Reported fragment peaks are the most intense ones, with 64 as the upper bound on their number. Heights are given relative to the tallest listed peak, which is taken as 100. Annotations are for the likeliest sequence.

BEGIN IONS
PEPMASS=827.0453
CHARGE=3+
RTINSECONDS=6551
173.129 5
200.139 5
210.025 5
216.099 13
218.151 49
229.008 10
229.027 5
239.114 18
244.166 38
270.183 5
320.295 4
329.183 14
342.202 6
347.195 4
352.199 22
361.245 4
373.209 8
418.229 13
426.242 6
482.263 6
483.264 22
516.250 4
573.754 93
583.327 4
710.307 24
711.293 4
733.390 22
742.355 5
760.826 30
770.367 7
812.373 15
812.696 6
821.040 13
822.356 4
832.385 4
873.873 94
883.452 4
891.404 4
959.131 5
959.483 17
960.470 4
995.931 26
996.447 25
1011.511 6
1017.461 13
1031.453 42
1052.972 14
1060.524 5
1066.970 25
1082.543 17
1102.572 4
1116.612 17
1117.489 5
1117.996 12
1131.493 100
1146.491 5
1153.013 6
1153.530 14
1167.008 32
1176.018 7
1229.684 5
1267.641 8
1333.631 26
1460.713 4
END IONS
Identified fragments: y2-18 at 200.139; y2 at 218.151; y3-18 at 329.183; y3 at 347.195; y4 at 418.229; b8(2+) at 516.250; b9(2+) at 573.754; b12(2+) at 710.307; y7 at 733.390; b13(2+) at 760.826; parent-18(3+) at 821.040; b15(2+) at 873.873; y9 at 959.483; b17(2+) at 995.931; y10 at 1060.524; b19(2+) at 1066.970; b20(2+) at 1131.493; b9 at 1146.491; b21(2+) at 1167.008; y13 at 1333.631
Call: C(pyrocam)PTFRRETDGSETPEPFAAEAK [speculative]
Observed mass: 2478.114 Da

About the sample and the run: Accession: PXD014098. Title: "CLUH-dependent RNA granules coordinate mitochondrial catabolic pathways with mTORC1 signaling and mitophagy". Taxon: Mus musculus. Recorded for this sample: material: primary hepatocytes; genotype: liver-specific Cluh knockout. Protease for the digest: trypsin. Instrument: Q Exactive (fragmentation by HCD).